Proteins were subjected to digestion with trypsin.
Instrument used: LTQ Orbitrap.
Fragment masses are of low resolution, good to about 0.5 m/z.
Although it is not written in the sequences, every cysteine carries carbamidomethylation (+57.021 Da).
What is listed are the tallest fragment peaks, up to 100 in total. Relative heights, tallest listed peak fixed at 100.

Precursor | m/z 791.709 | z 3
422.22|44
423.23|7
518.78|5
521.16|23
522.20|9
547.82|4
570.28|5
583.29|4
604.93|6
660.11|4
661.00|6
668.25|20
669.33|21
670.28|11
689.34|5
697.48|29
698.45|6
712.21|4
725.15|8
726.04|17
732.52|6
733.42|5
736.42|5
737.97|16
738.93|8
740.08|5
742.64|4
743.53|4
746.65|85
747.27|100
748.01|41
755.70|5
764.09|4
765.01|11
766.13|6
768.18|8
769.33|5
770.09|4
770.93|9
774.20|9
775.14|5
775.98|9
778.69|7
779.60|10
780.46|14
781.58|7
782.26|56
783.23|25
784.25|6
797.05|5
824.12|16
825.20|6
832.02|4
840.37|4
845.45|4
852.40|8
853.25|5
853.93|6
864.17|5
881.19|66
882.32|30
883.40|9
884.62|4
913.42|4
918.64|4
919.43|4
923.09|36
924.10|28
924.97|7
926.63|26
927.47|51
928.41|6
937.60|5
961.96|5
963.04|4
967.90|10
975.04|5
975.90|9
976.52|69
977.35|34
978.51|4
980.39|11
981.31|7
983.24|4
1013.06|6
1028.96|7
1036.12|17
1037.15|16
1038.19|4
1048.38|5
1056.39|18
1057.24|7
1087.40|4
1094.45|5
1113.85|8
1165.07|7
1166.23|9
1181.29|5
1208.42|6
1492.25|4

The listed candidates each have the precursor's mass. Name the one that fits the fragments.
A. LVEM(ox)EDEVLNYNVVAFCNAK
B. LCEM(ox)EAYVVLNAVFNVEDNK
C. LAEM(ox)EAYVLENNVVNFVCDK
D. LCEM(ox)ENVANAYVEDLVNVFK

The answer is C. The counts of b and y ions that match are 1 for A, 1 for B, 19 for C and 1 for D.

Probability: 99%
Peak labels:
b13^2 747.27
b17^2 976.52
y7 881.19
y6 782.26
y3 422.22
b8 923.09
y7+i 882.32
b12^2 697.48
b16^2 926.63
y6+i 783.23
y4 521.16
y11^2 669.33
y5 668.25
b18^2 1056.39
y12^2 726.04
b9 1036.12
b7 824.12
b13-H2O^2 737.97
y8 980.39
y4+i 522.20
y8+i 981.31
y3+i 423.23
b7+i 825.20
y10 1208.42
y9 1094.45